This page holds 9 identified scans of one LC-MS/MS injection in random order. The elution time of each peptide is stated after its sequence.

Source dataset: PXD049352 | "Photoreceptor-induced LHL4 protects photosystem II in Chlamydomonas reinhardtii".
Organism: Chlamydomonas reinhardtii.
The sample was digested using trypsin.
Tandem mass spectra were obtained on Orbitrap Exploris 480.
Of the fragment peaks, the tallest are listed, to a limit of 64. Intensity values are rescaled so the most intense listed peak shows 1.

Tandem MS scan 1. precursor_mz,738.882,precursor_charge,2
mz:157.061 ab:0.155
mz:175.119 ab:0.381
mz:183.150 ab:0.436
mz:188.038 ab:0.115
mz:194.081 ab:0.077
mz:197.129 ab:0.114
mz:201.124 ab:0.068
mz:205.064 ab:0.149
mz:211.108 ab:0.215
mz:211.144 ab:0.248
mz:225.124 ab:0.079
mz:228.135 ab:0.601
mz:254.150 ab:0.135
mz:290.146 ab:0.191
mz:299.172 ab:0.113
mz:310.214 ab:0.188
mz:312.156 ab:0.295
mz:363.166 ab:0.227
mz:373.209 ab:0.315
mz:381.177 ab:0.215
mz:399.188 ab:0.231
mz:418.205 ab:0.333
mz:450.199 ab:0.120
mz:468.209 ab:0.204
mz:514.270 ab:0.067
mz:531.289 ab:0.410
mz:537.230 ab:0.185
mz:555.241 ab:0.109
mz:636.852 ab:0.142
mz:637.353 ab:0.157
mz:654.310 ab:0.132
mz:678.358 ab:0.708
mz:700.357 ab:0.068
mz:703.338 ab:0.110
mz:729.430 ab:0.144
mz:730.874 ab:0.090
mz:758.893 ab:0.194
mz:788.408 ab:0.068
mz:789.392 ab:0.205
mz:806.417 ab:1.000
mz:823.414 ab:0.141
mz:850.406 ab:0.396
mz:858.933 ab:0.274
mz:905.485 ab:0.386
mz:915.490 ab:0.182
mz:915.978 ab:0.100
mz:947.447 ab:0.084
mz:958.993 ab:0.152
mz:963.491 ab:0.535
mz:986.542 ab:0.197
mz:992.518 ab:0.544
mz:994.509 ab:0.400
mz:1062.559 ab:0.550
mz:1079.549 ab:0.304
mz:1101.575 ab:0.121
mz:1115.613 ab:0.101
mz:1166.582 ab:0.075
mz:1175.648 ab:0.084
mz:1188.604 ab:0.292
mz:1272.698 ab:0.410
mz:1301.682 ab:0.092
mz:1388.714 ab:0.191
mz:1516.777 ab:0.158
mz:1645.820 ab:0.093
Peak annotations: 175.119 [y1], 290.146 [y2], 703.338 [y6], 850.406 [y7], 963.491 [y8], 1062.559 [y9], 1175.648 [y10], 1272.698 [y11], 636.852 [y11²⁺], 205.064 [b2], 514.270 [b5], 310.214 [int(PIV)], 637.353 [y11²⁺ M+1]
Peptide: GM[Oxidation]PIVIFNGELDR
Certainty: 99%
Next best: none
Looks chimeric with: VQASLAEGASLSDAWSRIPEK, 3+, precursor 739.05. Ions: 228.135 [b2], 299.172 [b3], 373.209 [y3], 729.430 [y6], 986.542 [y8], 1101.575 [y9], 1188.604 [y10], 1301.682 [y11], 1388.714 [y12], 1516.777 [y14], 1645.820 [y15]
Retention time: 79.3 min

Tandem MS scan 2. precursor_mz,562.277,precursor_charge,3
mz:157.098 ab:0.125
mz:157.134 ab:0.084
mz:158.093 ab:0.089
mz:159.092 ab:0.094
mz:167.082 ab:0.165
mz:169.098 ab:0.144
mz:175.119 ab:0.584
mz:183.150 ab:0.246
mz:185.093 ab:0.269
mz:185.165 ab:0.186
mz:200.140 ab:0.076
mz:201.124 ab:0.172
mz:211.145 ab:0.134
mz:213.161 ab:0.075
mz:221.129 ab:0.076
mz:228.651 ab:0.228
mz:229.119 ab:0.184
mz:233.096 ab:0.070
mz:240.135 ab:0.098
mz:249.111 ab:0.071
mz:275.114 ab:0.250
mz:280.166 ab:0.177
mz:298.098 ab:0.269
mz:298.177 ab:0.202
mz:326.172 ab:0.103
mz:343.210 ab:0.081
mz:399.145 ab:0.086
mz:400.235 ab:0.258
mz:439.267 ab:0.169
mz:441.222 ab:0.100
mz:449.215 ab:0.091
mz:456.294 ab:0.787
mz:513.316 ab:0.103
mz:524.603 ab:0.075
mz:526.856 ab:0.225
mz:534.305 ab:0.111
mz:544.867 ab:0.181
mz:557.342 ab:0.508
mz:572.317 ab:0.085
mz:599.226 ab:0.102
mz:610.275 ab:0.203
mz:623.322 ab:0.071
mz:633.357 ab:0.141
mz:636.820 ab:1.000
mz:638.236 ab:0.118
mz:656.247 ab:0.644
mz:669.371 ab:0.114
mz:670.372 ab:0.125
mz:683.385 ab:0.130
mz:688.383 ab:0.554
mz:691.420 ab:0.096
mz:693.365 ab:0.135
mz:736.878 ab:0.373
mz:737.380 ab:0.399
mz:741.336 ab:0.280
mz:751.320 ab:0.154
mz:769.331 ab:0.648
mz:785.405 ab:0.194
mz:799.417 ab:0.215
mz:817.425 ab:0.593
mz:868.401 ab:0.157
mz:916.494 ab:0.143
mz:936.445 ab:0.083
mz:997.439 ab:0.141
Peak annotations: 175.119 [y1], 456.294 [y4], 228.651 [y4²⁺], 557.342 [y5], 688.383 [y6], 817.425 [y7], 916.494 [y8], 298.098 [b2], 399.145 [b3], 599.226 [b5], 656.247 [b6], 769.331 [b7], 868.401 [b8], 997.439 [b9], 158.093 [y1-NH3], 439.267 [y4-NH3], 670.372 [y6-H2O], 799.417 [y7-H2O], 638.236 [b6-H2O], 751.320 [b7-H2O], 741.336 [a7], 169.098 [int(PA)], 185.165 [int(IV-CO)], 201.124 [int(VE-CO)], 213.161 [int(IV)], 229.119 [int(VE)], 233.096 [int(MT)]
Peptide: C[Carbamidomethyl]HTEAGIVEMTPALR
Certainty: 99%
Next best: none
Retention time: 60.3 min

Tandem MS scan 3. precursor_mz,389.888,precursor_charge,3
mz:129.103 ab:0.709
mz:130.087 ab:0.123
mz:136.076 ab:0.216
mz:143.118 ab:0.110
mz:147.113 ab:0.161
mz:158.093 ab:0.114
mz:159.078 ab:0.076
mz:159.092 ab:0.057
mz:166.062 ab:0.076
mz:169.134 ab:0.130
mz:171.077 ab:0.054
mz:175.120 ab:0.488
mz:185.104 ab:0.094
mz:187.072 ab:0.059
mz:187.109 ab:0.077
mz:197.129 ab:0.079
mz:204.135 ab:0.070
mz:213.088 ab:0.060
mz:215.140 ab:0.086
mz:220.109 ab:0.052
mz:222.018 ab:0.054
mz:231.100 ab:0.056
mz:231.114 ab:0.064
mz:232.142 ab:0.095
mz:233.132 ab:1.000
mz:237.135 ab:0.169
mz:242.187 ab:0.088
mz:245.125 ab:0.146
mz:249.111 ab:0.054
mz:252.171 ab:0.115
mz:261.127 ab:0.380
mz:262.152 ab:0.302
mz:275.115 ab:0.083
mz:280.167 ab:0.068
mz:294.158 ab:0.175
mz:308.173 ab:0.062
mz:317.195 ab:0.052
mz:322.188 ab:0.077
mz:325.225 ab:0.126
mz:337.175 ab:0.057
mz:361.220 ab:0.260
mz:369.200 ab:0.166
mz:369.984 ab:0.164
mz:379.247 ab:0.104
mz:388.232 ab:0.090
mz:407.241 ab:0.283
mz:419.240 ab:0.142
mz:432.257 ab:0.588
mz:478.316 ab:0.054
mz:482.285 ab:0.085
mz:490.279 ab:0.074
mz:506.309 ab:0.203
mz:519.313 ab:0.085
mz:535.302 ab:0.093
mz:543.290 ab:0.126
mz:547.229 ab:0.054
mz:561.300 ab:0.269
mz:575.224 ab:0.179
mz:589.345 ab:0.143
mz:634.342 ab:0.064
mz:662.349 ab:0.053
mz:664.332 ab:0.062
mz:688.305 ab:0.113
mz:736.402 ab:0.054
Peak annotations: 175.120 [y1], 262.152 [y2], 361.220 [y3], 432.257 [y4], 561.300 [y5], 662.349 [y6], 237.135 [b2], 294.158 [b3], 407.241 [b4], 506.309 [b5], 736.402 [b7], 158.093 [y1-NH3], 245.125 [y2-NH3], 543.290 [y5-H2O], 589.345 [b6-H2O], 379.247 [a4], 478.316 [a5], 308.173 [int(HGL)]
Peptide: VHGLVTEAVSR
Certainty: 99%
Next best: none
Retention time: 34.3 min

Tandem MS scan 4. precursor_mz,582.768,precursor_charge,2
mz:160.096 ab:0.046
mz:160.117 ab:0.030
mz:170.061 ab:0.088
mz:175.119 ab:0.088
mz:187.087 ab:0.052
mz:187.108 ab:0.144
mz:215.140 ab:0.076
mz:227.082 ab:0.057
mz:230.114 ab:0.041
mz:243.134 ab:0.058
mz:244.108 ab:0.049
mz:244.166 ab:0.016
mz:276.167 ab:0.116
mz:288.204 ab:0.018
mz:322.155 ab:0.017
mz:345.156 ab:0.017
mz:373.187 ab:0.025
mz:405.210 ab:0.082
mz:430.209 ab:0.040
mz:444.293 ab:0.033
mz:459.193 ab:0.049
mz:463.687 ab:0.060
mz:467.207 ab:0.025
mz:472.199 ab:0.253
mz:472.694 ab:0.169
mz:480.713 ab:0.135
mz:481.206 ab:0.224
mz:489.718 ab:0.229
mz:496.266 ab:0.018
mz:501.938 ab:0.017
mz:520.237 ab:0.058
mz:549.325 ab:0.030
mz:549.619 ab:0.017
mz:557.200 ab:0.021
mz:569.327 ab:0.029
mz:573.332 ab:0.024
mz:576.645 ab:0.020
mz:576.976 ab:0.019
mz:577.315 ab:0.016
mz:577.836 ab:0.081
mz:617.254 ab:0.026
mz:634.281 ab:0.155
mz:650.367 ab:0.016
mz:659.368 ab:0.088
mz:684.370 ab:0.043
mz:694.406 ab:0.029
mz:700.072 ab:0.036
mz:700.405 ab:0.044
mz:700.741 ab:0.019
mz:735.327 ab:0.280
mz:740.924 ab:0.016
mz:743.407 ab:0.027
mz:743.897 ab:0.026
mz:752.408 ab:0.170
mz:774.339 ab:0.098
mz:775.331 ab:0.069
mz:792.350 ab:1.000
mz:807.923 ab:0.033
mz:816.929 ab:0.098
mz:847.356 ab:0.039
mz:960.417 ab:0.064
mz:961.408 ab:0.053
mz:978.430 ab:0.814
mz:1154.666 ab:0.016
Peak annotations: 175.119 [y1], 276.167 [y2], 405.210 [y3], 520.237 [y4], 634.281 [y5], 735.327 [y6], 792.350 [y7], 978.430 [y8], 489.718 [y8²⁺], 187.108 [b2], 373.187 [b3], 430.209 [b4], 617.254 [y5-NH3], 774.339 [y7-H2O], 960.417 [y8-H2O], 961.408 [y8-NH3], 480.713 [y8-H2O²⁺], 481.206 [y8-NH3²⁺], 244.108 [int(WG)], 345.156 [int(WGT)]
Peptide: SVWGTNDETR
Certainty: 99%
Next best: none
Retention time: 32.3 min

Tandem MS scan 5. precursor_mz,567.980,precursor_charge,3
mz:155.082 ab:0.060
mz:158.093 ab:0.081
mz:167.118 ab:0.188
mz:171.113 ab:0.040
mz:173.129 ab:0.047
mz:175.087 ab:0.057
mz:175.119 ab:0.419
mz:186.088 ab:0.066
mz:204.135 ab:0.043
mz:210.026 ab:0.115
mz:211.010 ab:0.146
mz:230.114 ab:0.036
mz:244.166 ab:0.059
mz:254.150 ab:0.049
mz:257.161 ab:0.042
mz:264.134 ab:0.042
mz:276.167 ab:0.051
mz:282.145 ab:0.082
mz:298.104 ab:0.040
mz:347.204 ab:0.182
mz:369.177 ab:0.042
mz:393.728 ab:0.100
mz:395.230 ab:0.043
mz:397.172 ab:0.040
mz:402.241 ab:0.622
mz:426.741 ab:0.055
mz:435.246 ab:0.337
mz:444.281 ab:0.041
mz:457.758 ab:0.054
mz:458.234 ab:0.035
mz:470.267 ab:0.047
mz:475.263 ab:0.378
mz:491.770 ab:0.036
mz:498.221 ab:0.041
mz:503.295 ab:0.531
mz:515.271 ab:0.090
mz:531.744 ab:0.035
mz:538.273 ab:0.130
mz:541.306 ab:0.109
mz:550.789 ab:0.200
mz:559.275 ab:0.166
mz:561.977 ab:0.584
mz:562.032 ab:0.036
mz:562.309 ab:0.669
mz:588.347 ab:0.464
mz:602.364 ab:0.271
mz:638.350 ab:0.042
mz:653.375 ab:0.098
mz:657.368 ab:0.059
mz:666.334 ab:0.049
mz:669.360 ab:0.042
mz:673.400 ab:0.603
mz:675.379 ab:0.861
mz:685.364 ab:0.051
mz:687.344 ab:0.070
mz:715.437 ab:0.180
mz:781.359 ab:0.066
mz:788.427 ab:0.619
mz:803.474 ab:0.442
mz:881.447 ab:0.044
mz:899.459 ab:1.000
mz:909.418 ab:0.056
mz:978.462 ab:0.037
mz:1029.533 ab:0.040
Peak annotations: 175.119 [y1], 276.167 [y2], 347.204 [y3], 475.263 [y4], 588.347 [y5], 675.379 [y6], 803.474 [y7], 402.241 [y7²⁺], 899.459 [b8], 158.093 [y1-NH3], 458.234 [y4-NH3], 657.368 [y6-H2O], 393.728 [y7-NH3²⁺], 298.104 [b3-H2O], 397.172 [b4-H2O], 498.221 [b5-H2O], 881.447 [b8-H2O], 669.360 [b12-H2O²⁺], 561.977 [prec-H2O³⁺], 562.309 [prec-NH3³⁺], 171.113 [int(AV)], 230.114 [int(TQ)]
Peptide: EDAVTQVRKSIQATR
Certainty: 98%
Next best: none
Retention time: 27.9 min

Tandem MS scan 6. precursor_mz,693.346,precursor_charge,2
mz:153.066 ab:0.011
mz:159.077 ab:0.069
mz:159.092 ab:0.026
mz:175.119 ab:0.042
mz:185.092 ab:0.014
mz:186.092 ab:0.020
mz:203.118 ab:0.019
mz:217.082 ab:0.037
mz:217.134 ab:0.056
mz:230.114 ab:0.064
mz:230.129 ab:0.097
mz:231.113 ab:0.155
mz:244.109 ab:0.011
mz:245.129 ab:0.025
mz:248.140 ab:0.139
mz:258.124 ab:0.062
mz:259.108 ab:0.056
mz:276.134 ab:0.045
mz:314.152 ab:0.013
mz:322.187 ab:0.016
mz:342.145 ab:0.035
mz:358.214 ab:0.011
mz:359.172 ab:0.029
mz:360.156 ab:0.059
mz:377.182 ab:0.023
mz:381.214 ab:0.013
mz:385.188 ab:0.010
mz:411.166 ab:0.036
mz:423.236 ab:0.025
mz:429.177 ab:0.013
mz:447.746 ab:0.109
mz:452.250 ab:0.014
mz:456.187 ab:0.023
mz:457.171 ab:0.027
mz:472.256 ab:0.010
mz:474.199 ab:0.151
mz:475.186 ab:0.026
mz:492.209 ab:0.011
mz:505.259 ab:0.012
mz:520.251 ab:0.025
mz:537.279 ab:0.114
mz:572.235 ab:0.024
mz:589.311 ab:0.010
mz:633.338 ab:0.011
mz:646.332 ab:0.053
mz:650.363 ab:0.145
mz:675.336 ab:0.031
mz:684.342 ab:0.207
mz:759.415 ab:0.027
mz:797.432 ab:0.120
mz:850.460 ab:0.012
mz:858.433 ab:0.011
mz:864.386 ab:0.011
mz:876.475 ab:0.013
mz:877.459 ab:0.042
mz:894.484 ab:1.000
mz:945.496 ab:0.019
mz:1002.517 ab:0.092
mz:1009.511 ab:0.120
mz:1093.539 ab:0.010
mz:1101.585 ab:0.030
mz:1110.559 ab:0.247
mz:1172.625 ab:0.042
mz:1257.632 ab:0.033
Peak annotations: 175.119 [y1], 322.187 [y2], 423.236 [y3], 537.279 [y4], 650.363 [y5], 797.432 [y6], 894.484 [y7], 447.746 [y7²⁺], 1009.511 [y8], 505.259 [y8²⁺], 1110.559 [y9], 1257.632 [y10], 276.134 [b2], 377.182 [b3], 492.209 [b4], 520.251 [y4-NH3], 633.338 [y5-NH3], 876.475 [y7-H2O], 877.459 [y7-NH3], 1093.539 [y9-NH3], 258.124 [b2-H2O], 259.108 [b2-NH3], 359.172 [b3-H2O], 360.156 [b3-NH3], 474.199 [b4-H2O], 475.186 [b4-NH3], 572.235 [b5-NH3], 248.140 [a2], 684.342 [prec-H2O²⁺], 217.082 [int(TD)], 217.134 [int(PF-CO)], 245.129 [int(PF)], 358.214 [int(PFL)], 472.256 [int(PFLN)]
Peptide: QFTDPFLNTFR
Certainty: 99%
Next best: none
Looks chimeric with: TGAMNSGDGIAVGWLGHASFK, 3+, precursor 692.67. Ions: 159.077 [b2], 230.114 [b3], 381.214 [y3], 452.250 [y4], 589.311 [y5], 646.332 [y6], 759.415 [y7], 945.496 [y8], 1002.517 [y9], 1101.585 [y10], 1172.625 [y11]
Retention time: 88.3 min

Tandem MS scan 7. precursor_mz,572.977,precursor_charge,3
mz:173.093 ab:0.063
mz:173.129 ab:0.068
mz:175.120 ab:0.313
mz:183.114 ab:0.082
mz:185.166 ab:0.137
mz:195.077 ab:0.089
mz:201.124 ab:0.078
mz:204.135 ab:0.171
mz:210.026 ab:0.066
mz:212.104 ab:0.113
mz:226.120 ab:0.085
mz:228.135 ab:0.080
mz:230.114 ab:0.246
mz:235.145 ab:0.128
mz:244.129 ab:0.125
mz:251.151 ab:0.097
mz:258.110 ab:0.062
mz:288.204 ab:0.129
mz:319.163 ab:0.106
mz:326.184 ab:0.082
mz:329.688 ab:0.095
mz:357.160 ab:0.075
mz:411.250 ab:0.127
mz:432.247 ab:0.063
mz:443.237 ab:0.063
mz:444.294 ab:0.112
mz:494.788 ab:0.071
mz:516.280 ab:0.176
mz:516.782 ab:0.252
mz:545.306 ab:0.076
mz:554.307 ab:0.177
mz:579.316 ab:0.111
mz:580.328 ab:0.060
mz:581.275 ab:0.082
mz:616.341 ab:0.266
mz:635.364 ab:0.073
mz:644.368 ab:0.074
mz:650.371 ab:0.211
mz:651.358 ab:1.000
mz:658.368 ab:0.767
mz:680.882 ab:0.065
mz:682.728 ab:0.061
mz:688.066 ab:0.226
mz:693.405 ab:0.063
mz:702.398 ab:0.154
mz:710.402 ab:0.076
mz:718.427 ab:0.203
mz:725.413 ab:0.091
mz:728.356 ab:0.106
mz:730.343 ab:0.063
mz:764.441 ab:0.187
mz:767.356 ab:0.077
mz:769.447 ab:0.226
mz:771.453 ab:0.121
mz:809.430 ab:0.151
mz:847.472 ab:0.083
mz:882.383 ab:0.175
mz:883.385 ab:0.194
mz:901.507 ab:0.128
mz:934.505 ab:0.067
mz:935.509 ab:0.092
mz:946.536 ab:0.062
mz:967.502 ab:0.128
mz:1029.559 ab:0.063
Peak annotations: 175.120 [y1], 554.307 [y5], 651.358 [y6], 326.184 [y6²⁺], 764.441 [y7], 901.507 [y8], 1029.559 [y9], 680.882 [y12²⁺], 809.430 [y15²⁺], 228.135 [b3], 258.110 [int(GAE)]
Peptide: VGAEFLAQHLPPGQPR
Certainty: 99%
Next best: none
Looks chimeric with: LPNQLFIDGK, 2+, precursor 572.82. Ions: 204.135 [y2], 319.163 [y3], 432.247 [y4], 579.316 [y5], 934.505 [y8]
Retention time: 66.0 min

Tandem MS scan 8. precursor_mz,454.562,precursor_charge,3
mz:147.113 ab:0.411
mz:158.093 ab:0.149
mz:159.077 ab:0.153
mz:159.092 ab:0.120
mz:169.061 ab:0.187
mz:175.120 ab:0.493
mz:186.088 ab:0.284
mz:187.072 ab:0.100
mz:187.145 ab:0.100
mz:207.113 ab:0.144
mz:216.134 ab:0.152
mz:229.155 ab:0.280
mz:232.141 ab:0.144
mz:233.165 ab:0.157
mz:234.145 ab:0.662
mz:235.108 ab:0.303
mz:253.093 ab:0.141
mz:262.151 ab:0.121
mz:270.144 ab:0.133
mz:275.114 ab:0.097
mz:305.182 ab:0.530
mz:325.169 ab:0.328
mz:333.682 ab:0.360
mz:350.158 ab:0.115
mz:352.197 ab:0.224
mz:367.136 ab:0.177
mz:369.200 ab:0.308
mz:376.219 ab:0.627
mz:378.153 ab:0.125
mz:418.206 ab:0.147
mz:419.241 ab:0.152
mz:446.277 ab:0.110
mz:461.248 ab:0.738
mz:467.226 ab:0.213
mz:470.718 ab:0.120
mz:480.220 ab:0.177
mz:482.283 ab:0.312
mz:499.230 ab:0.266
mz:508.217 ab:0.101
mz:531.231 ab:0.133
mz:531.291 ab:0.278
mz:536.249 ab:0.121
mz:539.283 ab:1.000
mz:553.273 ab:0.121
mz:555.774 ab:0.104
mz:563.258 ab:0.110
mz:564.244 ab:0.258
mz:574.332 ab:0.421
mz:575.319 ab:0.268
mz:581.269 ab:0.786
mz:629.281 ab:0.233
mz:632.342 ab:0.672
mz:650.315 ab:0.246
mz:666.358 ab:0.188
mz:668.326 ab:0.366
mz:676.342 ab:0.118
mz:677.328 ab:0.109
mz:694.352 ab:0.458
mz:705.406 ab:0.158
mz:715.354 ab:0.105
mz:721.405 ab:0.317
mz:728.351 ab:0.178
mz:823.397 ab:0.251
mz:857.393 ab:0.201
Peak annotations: 147.113 [y1], 234.145 [y2], 305.182 [y3], 376.219 [y4], 539.283 [y5], 270.144 [y5²⁺], 668.326 [y6], 352.197 [b3], 467.226 [b4], 581.269 [b5], 694.352 [b6], 823.397 [b7], 216.134 [y2-H2O], 650.315 [y6-H2O], 563.258 [b5-H2O], 564.244 [b5-NH3], 676.342 [b6-H2O], 677.328 [b6-NH3], 187.145 [a2], 553.273 [a5], 666.358 [a6], 159.077 [int(AS)], 207.113 [int(YA-CO)], 235.108 [int(YA)], 253.093 [int(HD)], 367.136 [int(HDN)], 480.220 [int(LHDN)]
Peptide: TLHDNLEYAASK
Certainty: 99%
Next best: none
Retention time: 34.2 min

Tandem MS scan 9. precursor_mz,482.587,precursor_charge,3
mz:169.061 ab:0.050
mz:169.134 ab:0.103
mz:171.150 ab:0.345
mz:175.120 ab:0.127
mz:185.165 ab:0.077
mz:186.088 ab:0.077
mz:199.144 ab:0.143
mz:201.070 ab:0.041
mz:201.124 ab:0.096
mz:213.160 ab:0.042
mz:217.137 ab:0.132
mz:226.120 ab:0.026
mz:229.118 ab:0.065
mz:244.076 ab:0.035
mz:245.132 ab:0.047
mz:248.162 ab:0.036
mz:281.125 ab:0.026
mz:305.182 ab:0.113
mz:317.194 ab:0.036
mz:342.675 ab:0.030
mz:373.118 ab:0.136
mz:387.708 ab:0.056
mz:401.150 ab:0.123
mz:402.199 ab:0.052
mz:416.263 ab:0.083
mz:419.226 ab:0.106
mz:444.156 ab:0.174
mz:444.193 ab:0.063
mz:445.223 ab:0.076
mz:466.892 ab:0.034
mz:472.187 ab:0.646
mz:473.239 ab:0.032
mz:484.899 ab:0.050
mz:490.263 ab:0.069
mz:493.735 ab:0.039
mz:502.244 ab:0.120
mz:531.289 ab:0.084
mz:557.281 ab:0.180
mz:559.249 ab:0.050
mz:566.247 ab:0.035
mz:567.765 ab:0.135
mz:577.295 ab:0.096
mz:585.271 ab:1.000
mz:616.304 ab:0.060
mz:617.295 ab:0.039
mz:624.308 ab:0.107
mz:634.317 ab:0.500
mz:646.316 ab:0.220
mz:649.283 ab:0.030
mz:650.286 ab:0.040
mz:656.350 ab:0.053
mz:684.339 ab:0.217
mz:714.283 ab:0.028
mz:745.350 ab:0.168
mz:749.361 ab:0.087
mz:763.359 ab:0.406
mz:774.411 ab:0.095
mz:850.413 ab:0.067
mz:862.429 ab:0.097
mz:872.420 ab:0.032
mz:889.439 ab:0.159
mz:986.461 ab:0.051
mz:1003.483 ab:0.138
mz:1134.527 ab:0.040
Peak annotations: 175.120 [y1], 317.194 [y3], 416.263 [y4], 531.289 [y5], 646.316 [y6], 774.411 [y7], 387.708 [y7²⁺], 889.439 [y8], 445.223 [y8²⁺], 1003.483 [y9], 502.244 [y9²⁺], 1134.527 [y10], 567.765 [y10²⁺], 624.308 [y11²⁺], 199.144 [b2], 872.420 [y8-NH3], 986.461 [y9-NH3], 493.735 [y9-NH3²⁺], 559.249 [y10-NH3²⁺], 171.150 [a2]
Peptide: VVIMNDKDDVAAR
Certainty: 99%
Next best: none
Retention time: 36.7 min